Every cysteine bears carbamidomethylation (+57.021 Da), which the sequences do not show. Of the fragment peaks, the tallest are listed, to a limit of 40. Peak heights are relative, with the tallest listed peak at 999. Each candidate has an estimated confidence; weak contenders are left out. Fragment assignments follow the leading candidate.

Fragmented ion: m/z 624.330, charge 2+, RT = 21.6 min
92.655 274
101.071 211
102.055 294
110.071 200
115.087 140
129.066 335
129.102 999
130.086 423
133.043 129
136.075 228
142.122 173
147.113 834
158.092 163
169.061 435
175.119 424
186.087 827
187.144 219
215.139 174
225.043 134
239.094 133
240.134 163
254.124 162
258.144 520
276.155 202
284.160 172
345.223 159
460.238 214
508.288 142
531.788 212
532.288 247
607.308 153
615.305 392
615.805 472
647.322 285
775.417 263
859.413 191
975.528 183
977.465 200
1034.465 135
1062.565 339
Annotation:
y(1): 147.113
y(2): 276.155
y(5): 647.322
y(6): 775.417
y(8): 975.528
y(9): 1062.565
y(9)++: 531.788
b(2): 186.087
b(8): 859.413
y(1)-H2O: 129.102
y(1)-NH3: 130.086
y(2)-H2O: 258.144
b(2)-NH3: 169.061
a(2): 158.092
imm. Q: 101.071
imm. E: 102.055
y(9)++ isotope: 532.288
Candidates:
* GQSSLKEEIEK | secure, 99%
Modified residues: none
Elemental formula: C52H90N14O21
Intensity explained: 57%
Precursor neutral mass: 1246.645 Da
Order not shown by the fragments: G1-Q2, S4-L5

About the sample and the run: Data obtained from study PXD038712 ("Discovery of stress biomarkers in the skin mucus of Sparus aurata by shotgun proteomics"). In terms of species, the sample is from Sparus aurata. Experimental condition: material: skin mucus; treatment: hypoxia. Protease for the digest: trypsin. The spectra were recorded on Q Exactive.